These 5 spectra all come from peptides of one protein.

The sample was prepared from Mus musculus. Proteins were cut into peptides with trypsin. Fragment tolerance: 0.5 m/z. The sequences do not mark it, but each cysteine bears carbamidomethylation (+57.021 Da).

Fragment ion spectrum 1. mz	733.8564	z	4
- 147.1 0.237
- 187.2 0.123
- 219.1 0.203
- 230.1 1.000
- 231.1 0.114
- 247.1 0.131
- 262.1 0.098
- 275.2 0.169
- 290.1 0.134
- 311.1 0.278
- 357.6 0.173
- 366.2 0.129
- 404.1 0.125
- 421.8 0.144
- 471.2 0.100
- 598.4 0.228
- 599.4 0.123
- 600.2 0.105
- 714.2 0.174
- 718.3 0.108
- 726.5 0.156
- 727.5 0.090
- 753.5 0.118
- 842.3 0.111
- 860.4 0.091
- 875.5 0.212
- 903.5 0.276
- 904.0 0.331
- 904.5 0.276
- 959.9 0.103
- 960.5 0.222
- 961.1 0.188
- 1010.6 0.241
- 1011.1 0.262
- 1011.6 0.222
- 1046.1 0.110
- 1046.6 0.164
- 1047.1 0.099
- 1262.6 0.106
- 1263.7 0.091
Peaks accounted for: 147.1 is y1 | 275.2 is y2 | 311.1 is b2 | 357.6 is b5++ | 421.8 is b6++ or y7++ | 471.2 is b3 | 598.4 is y5 | 714.2 is b5 | 726.5 is y6 | 727.5 is y6 13C | 842.3 is b6 | 860.4 is y14++ | 903.5 is y15++ | 960.5 is y16++ | 1010.6 is y17++ | 1046.1 is y18++ | 1262.6 is y10 | 1263.7 is y10 13C
Ranking:
* YM(ox)CENQATISSKLQTCCDKPLLKK (prob. 99%)

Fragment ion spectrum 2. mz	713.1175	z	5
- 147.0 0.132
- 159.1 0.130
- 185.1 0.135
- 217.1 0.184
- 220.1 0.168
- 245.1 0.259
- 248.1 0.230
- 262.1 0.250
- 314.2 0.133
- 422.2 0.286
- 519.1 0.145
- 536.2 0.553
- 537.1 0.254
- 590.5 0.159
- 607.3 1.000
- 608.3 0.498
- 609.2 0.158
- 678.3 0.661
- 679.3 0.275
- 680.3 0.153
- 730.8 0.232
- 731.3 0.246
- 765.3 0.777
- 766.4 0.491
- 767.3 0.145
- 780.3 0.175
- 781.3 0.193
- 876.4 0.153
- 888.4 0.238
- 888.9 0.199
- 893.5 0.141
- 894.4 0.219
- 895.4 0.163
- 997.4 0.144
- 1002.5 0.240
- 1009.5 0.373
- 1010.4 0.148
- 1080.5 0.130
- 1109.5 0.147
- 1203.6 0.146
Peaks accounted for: 147.0 is y1 | 220.1 is a2 | 245.1 is y2-NH3 | 248.1 is b2 | 262.1 is y2 | 422.2 is y3 | 519.1 is y4-NH3 | 536.2 is y4 | 537.1 is y4 13C | 590.5 is y11++ or y16-H2O+++ | 607.3 is y5 | 608.3 is y5 13C | 678.3 is y6 | 679.3 is y6 13C | 730.8 is b12++ | 765.3 is y7 | 766.4 is y7 13C | 780.3 is b13++ | 876.4 is y8-H2O | 888.4 is b15++ | 894.4 is y8 | 997.4 is b17++ | 1009.5 is y9 | 1010.4 is y9 13C | 1080.5 is y10 | 1203.6 is b10
Ranking:
* CSYDEHAKLVQEVTDFAKTCVADESAANCDK (prob. 99%)

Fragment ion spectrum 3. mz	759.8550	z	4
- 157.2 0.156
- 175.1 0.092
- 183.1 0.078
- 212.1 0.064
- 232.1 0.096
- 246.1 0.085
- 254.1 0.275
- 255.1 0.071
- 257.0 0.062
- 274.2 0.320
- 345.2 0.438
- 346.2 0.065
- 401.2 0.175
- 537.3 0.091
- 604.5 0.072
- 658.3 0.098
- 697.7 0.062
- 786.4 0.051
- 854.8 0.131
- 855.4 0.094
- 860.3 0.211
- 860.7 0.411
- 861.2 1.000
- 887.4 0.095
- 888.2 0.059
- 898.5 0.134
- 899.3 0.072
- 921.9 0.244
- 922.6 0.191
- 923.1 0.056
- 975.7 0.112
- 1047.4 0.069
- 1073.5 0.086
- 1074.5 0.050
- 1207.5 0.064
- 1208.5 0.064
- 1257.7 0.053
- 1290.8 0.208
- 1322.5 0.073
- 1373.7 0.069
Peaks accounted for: 157.2 is y1-H2O | 175.1 is y1 | 246.1 is a2 | 274.2 is b2 | 345.2 is b3 | 401.2 is y3 | 537.3 is b5-H2O | 604.5 is y9++ | 658.3 is y5 | 786.4 is y6 | 860.7 is y21+++ | 887.4 is y7 | 888.2 is y7 13C | 921.9 is y23+++ | 1047.4 is y8 | 1207.5 is y9 | 1322.5 is y10
Ranking:
* LCAIPNLRENYGELADCCTKQEPER (prob. 99%)

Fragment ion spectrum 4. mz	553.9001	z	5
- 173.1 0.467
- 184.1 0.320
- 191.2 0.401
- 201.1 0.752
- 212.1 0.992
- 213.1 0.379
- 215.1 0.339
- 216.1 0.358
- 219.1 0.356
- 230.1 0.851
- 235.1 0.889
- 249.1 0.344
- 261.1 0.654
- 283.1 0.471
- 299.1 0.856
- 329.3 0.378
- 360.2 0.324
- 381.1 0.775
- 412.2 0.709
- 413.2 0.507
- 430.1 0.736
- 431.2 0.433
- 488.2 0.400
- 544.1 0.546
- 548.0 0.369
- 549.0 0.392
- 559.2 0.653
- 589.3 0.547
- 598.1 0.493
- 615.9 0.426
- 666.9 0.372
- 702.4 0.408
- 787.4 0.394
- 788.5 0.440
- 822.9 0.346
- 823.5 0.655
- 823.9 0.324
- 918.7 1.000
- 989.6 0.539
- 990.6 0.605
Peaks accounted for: 173.1 is a2 | 201.1 is b2 | 261.1 is y2 | 329.3 is b3 | 360.2 is y3 | 430.1 is b4 | 488.2 is y4 | 589.3 is y5 | 666.9 is y12++ | 702.4 is y6 | 787.4 is y14++ | 788.5 is b7 | 822.9 is y15++ | 918.7 is y8 | 989.6 is y9 or y18++
Ranking:
* LSQTFPNADFAEITKLATDLTKVNK (prob. 99%)

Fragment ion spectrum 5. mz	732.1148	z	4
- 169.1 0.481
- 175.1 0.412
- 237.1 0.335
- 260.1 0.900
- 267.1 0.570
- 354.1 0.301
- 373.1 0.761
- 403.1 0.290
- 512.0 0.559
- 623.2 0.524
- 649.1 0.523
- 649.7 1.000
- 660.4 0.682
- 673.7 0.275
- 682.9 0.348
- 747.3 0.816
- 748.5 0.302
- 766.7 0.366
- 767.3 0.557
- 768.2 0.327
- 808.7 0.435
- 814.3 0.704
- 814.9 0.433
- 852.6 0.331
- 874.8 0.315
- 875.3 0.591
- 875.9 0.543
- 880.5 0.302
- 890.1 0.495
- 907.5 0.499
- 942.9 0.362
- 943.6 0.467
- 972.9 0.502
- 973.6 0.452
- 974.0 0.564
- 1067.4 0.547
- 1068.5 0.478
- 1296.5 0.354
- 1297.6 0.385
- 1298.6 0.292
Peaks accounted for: 175.1 is y1 | 260.1 is b2 | 373.1 is b3 | 403.1 is y3 | 623.2 is b5 | 649.1 is y17+++ or y11++ | 660.4 is y6 | 673.7 is b17+++ | 682.9 is y18+++ | 747.3 is y7 | 748.5 is y7 13C | 767.3 is y13++ | 814.3 is y21+++ | 875.3 is y15++ | 880.5 is b7 | 907.5 is y8 | 942.9 is y24+++ | 972.9 is y17++ | 1067.4 is y9 | 1296.5 is y11
Ranking:
* VCLLHEKTPVSEHVTKCCSGSLVER (prob. 99%)

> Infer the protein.
Albumin (Alb, P07724).

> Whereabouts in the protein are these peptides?
CSYDEHAKLVQEVTDFAKTCVADESAANCDK (58-88), LCAIPNLRENYGELADCCTKQEPER (98-122), LSQTFPNADFAEITKLATDLTKVNK (243-267), YMCENQATISSKLQTCCDKPLLKK (287-310), VCLLHEKTPVSEHVTKCCSGSLVER (484-508).

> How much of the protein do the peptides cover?
In residues: 130 of 608, or 21%.